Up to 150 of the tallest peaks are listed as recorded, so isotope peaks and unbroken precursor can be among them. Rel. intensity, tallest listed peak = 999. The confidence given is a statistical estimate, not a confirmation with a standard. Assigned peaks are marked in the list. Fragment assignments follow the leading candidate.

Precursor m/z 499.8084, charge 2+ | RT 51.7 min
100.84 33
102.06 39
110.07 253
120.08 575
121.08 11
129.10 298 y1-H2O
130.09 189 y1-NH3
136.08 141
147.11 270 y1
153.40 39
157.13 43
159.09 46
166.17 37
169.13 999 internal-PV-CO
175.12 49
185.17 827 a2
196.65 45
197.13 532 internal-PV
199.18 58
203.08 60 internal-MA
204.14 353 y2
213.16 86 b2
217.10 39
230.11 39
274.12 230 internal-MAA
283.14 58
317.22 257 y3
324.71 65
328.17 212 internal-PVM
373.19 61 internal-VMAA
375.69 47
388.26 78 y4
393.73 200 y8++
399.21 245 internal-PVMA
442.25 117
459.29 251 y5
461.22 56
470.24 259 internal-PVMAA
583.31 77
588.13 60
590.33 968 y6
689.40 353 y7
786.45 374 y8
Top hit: VLPVMAALGK
Confidence: high, 99%
Mods: none
Formula: C46H83N11O11S
Calculated monoisotopic mass: 997.5994 Da
Precursor error: +2.8 ppm
Share of listed intensity explained: 79%
Bond coverage: 8 of 9
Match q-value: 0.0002
Measured neutral mass: 997.602 Da

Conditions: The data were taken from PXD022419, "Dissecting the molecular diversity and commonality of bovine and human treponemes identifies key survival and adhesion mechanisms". Recorded for this sample: organism: Treponema pedis; material: cell pellet. The protease used was trypsin. Instrument = Q Exactive.